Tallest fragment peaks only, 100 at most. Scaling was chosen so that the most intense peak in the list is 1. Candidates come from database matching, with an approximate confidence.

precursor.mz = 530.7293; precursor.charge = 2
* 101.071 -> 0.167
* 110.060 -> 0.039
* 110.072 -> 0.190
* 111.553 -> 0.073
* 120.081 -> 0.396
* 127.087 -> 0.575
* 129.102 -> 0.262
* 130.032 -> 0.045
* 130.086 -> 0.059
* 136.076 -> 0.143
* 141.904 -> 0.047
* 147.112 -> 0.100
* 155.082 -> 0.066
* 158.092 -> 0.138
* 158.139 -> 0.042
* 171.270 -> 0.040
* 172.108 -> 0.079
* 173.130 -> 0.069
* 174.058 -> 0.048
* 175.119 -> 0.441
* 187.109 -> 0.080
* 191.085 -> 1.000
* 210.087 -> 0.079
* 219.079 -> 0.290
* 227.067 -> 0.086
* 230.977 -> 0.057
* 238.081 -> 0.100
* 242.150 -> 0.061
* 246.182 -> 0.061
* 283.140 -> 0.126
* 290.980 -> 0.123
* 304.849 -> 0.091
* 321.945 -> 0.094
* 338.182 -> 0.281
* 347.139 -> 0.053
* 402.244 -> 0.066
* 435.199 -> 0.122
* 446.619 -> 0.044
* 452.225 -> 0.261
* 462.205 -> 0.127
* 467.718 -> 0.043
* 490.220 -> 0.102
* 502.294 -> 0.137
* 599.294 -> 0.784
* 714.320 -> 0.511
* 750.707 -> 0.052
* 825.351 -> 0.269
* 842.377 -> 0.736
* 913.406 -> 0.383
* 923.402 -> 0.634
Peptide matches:
* M[+15.9949]AQDFNYR	confident
Modifications: oxidation on M1; Theoretical neutral mass: 1059.4444 Da; Precursor error: -0.3 ppm; Intensity explained: 59%; Backbone bonds with an ion: 6 of 7; From protein: DNA gyrase subunit A (gyrA, P05653); Residues: 93-100; Taxon: Bacillus subtilis; Order not shown by the fragments: M1-A2
Fragment assignments:
| m/z | ion |
|---|---|
| 191.085 | a2 |
| 599.294 | y4 |
| 842.377 | y6 |
| 714.320 | y5 |
| 175.119 | y1 |
| 120.081 | Imm-F |
| 219.079 | b2 |
| 338.182 | y2 |
| 825.351 | y6-NH3 |
| 452.225 | y3 |
| 101.071 | Imm-Q |
| 136.076 | Imm-Y |
| 158.092 | y1-NH3 |
| 283.140 | b3-CH4SO |
| 435.199 | y3-NH3 |
| 155.082 | b2-CH4SO |
| 347.139 | b3 |

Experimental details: This one is from Bacillus subtilis subsp. subtilis str. 168. Experimental condition: strain: 168. Digestion of the proteins employed trypsin. The data come from Q Exactive.